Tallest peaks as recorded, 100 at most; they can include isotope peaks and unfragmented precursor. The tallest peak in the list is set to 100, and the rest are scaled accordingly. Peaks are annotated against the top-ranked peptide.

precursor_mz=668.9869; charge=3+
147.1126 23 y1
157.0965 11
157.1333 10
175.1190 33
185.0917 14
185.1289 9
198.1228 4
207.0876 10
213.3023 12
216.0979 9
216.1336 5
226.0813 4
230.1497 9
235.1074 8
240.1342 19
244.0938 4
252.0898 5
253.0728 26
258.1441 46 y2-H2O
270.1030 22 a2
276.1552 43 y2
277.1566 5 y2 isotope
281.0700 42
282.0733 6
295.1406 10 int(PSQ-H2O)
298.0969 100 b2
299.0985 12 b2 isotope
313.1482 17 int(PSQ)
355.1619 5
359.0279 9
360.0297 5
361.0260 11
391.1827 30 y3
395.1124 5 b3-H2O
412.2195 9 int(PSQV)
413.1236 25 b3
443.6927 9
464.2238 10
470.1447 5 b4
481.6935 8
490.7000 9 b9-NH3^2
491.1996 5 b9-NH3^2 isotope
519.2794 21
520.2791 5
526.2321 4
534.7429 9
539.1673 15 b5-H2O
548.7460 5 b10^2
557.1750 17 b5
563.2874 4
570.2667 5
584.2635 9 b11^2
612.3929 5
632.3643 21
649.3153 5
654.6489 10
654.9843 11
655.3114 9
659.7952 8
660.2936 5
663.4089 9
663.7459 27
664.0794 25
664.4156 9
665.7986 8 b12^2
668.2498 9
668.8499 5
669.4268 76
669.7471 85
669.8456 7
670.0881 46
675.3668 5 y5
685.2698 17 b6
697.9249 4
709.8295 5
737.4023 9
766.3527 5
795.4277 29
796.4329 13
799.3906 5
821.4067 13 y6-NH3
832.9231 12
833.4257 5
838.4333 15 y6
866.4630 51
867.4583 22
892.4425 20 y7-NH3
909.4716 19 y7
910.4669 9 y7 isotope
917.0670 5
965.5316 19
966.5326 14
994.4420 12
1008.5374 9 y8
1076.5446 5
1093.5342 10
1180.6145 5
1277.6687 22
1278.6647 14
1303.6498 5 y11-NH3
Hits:
- C(cam)HDGSKPSQVAYLK(carb)DEK (0.75)
- other (0.25)
Neutral mass: 2003.939 Da

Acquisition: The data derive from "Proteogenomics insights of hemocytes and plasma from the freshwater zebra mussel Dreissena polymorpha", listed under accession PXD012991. Taxon: Dreissena polymorpha. The digesting enzyme was trypsin. MS used: Q Exactive.